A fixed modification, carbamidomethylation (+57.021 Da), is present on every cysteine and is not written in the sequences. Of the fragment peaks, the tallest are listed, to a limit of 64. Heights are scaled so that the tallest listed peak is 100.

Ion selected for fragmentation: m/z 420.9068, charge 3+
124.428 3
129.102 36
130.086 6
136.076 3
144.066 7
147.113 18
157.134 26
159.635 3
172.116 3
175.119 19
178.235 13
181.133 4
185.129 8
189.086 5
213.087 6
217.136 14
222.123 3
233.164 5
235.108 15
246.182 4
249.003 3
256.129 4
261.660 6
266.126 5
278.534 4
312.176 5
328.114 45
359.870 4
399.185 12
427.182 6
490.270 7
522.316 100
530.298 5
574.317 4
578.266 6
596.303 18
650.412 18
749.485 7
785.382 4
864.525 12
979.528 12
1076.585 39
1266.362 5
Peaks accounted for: y1 +R at 175.119; y2 +H at 312.176; y4 +PL at 522.316; y4^2 at 261.660; y5 +K at 650.412; y6 +V at 749.485; y8 +DD at 979.528; y8^2 at 490.270; y9 +P at 1076.585; y10^2 +A at 574.317; b2 +LA at 185.129; a2 at 157.134; internal-PD at 213.087; internal-PDD at 328.114; internal-PDDV at 427.182
Putative peptide: LAPDDVKPLHR
Assignment confidence: firm
Chemical formula: C56H93N17O16; Calculated mass: 1259.6986 Da; Species: Trichoplusia ni; Neutral mass: 1259.699 Da

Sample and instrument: Organisms in this study: Spodoptera frugiperda and Trichoplusia ni. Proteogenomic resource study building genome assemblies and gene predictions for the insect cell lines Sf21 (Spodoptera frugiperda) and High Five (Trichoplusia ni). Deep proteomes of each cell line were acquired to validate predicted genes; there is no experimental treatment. Conditions of this sample: strain: High Five; material: cells; extract: tryptic peptides, high pH reversed-phase prefractionated; method: MaxQuant Andromeda peak list, HCD FTMS. Protease for the digest: trypsin. Charge deconvolution was applied to those fragments whose charge was readable.